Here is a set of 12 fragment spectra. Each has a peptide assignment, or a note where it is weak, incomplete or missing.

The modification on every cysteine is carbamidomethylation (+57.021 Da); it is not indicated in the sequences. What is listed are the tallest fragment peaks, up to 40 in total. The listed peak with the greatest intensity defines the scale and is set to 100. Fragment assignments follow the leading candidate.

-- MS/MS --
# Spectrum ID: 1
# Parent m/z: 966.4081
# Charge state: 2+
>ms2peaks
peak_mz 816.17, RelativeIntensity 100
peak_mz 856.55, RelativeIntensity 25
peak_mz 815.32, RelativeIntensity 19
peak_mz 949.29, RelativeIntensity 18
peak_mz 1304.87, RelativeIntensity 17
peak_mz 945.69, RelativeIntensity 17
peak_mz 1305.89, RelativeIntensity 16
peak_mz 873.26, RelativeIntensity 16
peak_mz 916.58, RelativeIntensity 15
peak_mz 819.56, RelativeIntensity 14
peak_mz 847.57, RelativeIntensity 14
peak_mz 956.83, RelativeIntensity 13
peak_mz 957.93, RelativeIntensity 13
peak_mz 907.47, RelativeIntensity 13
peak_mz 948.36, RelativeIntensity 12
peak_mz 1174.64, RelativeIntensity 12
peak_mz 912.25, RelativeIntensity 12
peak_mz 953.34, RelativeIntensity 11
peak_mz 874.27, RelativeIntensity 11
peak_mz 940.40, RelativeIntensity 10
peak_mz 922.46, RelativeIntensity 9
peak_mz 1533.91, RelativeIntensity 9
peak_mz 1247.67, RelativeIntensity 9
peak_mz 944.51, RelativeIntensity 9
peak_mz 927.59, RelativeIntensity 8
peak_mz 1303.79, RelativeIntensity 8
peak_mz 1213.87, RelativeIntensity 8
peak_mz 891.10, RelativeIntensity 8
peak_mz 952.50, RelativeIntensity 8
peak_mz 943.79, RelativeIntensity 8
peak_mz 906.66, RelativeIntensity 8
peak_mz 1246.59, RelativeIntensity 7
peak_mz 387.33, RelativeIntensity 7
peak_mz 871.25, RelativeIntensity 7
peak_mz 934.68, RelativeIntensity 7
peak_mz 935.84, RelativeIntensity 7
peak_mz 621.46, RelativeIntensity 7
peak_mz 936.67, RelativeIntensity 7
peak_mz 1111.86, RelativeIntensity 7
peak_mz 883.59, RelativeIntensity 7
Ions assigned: none made
Candidate sequences: unknown

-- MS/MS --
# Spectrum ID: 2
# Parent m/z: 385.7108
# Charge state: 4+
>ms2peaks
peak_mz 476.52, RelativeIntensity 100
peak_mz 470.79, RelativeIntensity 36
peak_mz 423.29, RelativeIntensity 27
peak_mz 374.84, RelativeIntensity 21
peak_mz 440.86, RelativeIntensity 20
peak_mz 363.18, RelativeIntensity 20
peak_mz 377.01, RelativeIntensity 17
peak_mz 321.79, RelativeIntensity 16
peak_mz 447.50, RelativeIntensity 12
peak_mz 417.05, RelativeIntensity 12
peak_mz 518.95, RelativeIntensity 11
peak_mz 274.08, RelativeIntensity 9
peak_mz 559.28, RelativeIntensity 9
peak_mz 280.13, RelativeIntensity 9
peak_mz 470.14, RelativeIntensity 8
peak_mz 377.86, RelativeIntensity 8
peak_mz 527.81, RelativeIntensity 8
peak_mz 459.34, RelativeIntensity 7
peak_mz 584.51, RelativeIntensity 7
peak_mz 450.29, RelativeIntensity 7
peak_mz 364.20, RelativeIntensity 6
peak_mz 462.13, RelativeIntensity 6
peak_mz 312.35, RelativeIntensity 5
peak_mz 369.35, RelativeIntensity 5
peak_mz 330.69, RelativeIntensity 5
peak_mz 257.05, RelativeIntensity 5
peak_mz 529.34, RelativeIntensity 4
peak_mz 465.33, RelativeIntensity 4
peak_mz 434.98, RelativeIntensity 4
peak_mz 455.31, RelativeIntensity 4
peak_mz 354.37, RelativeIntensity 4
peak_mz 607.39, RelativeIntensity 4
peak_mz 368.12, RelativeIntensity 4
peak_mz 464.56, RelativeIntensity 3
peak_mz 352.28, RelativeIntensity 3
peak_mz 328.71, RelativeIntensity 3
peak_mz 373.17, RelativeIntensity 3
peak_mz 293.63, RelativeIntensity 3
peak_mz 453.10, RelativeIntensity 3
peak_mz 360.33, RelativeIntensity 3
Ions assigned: none made
Candidate sequences: no confident match

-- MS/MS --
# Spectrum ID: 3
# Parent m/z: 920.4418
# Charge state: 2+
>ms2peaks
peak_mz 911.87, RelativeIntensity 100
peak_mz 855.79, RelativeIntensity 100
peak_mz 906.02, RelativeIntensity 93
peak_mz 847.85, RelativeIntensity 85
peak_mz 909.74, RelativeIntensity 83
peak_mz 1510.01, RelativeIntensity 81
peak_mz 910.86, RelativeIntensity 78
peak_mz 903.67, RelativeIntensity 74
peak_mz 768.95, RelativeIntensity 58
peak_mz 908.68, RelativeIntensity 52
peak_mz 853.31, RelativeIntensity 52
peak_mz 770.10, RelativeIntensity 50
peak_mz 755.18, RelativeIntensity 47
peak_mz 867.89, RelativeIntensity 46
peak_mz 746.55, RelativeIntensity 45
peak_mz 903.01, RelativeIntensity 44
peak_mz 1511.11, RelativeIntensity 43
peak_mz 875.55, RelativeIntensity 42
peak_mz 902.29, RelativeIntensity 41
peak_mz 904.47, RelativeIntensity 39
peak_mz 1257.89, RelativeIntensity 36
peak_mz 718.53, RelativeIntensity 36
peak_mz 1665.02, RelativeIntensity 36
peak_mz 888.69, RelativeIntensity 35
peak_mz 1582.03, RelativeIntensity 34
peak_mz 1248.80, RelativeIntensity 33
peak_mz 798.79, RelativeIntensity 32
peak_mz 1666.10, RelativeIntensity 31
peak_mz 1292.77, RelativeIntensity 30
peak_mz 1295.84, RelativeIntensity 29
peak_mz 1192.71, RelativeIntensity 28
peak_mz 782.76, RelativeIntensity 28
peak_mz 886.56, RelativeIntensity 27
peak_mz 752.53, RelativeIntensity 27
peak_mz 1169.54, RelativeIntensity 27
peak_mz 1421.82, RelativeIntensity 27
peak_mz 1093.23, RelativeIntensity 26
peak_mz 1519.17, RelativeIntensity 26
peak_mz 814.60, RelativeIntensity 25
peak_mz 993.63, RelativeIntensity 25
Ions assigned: none made
Candidate sequences: no reliable match

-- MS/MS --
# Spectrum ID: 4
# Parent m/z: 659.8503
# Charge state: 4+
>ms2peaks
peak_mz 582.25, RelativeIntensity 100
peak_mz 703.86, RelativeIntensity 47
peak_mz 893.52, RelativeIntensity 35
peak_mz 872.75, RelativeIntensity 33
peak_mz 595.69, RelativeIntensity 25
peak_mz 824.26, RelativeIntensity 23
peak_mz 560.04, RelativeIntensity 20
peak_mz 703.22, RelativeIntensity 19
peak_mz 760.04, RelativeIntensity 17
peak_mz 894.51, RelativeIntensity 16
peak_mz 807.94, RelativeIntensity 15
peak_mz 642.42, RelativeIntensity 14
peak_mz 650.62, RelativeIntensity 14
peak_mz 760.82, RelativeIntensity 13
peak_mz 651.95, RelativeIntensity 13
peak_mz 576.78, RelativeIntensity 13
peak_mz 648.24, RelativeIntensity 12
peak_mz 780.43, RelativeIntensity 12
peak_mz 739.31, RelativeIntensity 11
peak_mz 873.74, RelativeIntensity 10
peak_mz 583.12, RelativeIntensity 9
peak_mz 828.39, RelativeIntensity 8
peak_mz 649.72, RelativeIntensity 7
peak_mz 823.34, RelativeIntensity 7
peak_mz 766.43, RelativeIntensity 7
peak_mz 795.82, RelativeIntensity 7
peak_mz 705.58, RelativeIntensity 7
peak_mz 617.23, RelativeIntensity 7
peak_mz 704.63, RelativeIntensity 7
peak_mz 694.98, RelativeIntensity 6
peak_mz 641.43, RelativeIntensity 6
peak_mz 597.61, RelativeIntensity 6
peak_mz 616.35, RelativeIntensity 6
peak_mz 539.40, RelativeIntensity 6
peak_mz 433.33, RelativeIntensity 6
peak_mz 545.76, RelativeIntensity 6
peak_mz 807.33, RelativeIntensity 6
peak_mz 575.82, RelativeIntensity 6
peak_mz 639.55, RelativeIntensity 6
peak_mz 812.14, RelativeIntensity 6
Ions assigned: none made
Candidate sequences: not identified

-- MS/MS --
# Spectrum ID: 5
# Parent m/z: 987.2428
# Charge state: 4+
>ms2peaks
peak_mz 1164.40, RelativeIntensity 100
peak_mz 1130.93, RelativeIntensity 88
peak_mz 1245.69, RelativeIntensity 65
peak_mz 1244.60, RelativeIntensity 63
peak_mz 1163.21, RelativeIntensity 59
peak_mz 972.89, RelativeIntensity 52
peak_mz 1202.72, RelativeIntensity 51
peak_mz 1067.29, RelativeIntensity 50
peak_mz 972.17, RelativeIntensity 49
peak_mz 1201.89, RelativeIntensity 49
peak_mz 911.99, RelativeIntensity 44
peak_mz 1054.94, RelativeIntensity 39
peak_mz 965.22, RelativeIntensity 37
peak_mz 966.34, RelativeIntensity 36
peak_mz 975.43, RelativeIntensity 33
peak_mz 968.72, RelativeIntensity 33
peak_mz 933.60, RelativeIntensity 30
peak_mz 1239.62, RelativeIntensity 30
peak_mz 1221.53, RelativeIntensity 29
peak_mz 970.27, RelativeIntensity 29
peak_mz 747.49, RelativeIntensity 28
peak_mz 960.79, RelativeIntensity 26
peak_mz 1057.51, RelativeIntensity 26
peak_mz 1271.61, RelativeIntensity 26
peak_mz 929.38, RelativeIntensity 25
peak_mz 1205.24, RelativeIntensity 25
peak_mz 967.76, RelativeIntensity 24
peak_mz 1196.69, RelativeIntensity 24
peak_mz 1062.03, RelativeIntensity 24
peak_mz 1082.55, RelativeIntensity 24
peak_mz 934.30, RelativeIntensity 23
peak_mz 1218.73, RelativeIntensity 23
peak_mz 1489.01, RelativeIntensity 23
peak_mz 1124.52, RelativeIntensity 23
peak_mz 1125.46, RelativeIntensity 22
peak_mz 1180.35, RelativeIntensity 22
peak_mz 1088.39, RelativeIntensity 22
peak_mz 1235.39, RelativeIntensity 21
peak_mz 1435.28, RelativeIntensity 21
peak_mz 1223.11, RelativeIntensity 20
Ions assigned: none made
Candidate sequences: unidentified

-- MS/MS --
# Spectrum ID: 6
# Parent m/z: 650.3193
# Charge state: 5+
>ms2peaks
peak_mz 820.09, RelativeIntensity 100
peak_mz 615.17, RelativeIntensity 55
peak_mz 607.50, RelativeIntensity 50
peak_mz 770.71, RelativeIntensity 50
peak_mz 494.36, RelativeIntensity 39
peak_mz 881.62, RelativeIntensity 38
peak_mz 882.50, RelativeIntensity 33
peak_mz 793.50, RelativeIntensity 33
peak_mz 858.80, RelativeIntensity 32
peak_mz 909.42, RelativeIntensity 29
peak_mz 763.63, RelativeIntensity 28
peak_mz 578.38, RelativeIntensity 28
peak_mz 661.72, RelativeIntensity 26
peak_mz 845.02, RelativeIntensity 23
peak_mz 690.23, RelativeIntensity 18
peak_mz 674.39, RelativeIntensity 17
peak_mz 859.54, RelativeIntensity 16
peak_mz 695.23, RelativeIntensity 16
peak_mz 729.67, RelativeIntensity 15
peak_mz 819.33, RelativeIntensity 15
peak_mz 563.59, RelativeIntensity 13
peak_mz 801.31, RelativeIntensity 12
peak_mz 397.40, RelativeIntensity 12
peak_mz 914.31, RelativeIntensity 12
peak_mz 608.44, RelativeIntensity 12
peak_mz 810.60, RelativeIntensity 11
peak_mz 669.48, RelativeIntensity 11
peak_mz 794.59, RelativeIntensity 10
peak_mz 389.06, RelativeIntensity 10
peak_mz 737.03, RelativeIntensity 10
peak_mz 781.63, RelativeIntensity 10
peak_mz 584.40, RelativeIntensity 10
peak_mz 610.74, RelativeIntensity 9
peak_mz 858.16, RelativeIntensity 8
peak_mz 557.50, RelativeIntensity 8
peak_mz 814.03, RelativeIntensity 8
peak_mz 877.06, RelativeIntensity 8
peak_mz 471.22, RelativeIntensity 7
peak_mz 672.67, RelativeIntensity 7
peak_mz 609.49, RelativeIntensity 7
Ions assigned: none made
Candidate sequences: unknown

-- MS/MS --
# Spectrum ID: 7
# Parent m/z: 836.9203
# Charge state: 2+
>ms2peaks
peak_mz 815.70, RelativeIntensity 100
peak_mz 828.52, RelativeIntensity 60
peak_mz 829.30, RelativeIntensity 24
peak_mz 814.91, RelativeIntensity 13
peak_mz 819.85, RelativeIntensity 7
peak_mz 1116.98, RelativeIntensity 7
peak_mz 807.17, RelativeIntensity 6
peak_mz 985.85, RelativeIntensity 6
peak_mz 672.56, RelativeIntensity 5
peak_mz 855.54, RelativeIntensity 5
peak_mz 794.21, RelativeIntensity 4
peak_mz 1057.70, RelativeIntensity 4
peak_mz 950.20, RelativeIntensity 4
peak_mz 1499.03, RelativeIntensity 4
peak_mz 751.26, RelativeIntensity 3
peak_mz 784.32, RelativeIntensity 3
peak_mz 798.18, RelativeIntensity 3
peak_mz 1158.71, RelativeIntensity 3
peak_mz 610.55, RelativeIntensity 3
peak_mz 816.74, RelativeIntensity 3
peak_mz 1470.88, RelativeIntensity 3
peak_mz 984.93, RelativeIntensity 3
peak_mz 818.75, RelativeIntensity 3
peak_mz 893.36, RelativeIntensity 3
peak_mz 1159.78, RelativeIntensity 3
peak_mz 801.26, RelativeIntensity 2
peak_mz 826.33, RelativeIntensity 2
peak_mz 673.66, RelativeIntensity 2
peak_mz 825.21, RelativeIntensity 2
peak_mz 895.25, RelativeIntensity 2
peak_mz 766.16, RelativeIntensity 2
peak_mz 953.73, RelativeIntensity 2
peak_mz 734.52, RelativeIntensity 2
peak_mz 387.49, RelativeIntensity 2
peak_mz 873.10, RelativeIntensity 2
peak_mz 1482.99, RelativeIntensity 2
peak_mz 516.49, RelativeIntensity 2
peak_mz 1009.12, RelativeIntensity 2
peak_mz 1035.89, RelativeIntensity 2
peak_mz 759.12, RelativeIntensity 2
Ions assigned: none made
Candidate sequences: not identified

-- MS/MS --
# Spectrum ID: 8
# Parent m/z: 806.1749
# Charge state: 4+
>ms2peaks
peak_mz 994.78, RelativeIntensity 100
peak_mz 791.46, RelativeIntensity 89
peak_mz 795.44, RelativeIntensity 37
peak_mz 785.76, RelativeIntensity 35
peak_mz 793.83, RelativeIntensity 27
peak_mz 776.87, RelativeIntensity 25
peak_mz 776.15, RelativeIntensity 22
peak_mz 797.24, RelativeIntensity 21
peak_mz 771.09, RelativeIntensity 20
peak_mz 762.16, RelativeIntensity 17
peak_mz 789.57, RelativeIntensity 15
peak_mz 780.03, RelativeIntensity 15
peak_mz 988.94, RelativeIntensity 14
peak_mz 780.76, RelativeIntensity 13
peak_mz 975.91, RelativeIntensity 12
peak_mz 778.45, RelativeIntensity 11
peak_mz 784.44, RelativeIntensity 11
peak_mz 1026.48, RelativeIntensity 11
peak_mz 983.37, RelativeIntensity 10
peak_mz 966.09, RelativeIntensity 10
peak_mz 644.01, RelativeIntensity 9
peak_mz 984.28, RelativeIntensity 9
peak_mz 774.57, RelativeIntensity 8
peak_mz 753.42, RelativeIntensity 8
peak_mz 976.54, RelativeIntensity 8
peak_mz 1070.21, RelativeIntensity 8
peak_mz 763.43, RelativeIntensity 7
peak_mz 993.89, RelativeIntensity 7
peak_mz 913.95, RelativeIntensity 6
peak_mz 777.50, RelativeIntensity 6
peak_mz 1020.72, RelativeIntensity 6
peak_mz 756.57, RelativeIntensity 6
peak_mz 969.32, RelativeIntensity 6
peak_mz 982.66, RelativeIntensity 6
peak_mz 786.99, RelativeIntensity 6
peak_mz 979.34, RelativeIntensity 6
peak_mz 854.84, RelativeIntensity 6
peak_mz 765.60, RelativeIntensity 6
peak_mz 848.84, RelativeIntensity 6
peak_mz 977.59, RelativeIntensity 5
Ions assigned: none made
Candidate sequences: no reliable match

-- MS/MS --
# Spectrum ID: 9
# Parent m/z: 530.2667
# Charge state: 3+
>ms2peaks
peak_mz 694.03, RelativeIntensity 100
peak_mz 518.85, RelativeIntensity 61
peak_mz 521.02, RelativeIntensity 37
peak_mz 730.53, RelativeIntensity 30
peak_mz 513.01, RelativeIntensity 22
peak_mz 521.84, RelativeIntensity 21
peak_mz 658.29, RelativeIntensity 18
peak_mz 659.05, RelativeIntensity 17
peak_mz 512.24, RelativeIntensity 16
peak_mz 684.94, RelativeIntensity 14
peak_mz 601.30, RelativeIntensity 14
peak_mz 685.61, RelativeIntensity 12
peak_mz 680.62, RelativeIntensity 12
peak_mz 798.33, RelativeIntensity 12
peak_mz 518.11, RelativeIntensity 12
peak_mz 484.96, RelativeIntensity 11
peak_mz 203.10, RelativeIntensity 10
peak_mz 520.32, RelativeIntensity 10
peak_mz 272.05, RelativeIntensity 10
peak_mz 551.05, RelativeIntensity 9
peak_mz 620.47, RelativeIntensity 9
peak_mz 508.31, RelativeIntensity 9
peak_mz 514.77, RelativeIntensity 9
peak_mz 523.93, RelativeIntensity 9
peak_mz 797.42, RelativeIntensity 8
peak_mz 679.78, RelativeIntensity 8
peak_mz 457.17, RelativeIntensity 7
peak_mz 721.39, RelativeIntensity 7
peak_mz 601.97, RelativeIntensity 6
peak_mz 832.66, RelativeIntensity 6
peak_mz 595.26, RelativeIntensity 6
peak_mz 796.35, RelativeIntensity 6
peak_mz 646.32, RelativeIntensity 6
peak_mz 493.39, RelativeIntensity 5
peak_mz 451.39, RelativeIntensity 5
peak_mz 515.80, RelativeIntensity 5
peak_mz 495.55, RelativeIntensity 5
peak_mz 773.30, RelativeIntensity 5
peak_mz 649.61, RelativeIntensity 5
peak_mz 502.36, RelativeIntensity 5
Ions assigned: none made
Candidate sequences: not identified

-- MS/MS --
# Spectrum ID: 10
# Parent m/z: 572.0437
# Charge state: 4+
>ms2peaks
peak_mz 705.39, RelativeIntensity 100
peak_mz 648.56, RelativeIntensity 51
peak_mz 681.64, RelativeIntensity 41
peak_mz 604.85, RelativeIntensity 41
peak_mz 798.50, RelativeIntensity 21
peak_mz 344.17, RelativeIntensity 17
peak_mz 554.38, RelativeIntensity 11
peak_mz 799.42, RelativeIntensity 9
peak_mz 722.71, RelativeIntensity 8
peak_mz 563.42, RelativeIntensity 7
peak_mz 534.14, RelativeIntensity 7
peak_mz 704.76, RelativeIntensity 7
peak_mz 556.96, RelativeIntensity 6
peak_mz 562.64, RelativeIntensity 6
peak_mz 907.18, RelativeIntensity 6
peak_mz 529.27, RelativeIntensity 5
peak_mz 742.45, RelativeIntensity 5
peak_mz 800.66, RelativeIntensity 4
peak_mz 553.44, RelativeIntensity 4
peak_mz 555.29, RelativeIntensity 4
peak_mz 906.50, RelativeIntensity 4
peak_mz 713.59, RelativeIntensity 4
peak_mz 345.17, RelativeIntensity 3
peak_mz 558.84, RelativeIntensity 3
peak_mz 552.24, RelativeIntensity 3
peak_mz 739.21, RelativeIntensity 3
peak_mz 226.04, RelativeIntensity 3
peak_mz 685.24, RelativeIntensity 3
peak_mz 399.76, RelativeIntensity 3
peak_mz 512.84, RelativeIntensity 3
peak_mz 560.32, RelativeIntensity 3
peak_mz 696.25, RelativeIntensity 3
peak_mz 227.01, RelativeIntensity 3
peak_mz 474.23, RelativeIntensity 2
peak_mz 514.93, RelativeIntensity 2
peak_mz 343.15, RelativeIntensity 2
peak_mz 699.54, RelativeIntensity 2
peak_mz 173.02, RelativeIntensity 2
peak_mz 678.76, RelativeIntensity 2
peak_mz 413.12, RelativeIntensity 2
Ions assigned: none made
Candidate sequences: none found

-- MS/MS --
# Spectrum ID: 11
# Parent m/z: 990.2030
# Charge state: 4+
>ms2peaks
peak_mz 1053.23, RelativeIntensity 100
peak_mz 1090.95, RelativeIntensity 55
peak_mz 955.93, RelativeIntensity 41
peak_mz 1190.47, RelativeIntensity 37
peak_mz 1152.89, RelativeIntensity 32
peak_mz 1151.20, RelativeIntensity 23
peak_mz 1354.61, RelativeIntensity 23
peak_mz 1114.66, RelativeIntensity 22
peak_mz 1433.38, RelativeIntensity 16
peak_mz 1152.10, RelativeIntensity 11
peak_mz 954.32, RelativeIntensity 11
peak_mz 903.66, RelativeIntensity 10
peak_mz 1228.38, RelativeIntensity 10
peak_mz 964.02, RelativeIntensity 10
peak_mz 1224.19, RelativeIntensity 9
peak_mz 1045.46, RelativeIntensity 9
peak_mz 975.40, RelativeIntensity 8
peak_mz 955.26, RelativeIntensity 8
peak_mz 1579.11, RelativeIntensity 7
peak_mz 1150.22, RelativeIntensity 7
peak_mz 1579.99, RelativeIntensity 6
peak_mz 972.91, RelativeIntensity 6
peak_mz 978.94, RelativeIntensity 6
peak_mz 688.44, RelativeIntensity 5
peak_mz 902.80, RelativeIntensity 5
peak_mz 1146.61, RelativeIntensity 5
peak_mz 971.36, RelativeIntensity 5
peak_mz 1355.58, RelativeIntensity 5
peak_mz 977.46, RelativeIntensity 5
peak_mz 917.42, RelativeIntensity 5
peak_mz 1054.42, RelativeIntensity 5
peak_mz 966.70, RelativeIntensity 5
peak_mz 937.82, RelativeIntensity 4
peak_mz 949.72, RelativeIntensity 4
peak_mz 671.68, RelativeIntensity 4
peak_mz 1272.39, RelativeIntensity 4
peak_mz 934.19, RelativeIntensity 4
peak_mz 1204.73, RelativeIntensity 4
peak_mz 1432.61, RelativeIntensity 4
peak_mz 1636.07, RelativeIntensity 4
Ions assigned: none made
Candidate sequences: no confident match

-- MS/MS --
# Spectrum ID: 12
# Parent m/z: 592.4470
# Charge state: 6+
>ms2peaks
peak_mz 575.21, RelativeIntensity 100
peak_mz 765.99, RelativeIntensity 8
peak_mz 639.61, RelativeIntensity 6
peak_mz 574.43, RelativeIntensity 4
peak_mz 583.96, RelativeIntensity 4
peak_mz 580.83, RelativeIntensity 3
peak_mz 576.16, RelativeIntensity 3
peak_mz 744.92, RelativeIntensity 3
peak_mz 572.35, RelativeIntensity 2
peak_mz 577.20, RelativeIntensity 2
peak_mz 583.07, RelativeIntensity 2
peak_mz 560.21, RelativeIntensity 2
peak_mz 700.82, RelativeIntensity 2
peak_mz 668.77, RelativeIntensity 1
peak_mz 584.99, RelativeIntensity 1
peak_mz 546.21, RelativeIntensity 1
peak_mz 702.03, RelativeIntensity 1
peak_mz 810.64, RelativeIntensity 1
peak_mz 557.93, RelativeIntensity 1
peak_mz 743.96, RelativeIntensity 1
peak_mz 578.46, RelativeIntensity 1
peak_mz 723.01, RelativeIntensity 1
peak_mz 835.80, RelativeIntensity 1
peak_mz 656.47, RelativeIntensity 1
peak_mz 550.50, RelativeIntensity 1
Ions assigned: none made
Candidate sequences: none found

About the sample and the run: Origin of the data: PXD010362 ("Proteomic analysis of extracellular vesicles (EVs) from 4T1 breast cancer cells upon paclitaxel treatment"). Organism: Mus musculus. Instrument: LTQ Orbitrap Elite. Fragment masses are of low resolution, good to about 0.5 m/z.